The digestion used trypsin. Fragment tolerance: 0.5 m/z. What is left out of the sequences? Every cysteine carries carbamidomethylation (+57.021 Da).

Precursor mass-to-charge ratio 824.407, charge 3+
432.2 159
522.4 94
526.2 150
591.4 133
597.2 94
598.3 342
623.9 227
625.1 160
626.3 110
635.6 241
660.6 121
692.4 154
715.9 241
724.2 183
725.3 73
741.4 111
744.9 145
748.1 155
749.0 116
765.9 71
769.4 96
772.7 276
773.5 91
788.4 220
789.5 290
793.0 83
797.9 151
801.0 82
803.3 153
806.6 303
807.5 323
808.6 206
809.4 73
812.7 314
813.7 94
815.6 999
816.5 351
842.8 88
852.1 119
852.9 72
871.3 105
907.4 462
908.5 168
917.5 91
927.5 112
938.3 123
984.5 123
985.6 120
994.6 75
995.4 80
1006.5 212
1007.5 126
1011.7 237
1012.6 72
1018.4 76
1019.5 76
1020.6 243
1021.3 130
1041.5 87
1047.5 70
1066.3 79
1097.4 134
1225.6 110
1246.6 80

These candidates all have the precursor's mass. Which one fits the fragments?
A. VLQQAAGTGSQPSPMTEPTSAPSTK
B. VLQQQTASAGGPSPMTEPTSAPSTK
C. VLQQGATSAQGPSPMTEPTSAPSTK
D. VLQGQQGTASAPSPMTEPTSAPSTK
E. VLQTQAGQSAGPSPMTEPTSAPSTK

B: VLQQQTASAGGPSPMTEPTSAPSTK.

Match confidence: confident
Identified fragments: 432.2 y4, 788.4 y8, 917.5 y9, 1018.4 y10, 1246.6 y12, 623.9 y12(2+), 715.9 y14(2+), 852.1 y18(2+), 938.3 y20(2+), 1066.3 y22(2+), 597.2 b5, 769.4 b7, 927.5 b9, 984.5 b10, 1041.5 b11, 1225.6 b13, 1020.6 b21(2+), 1011.7 b21-H2O(2+)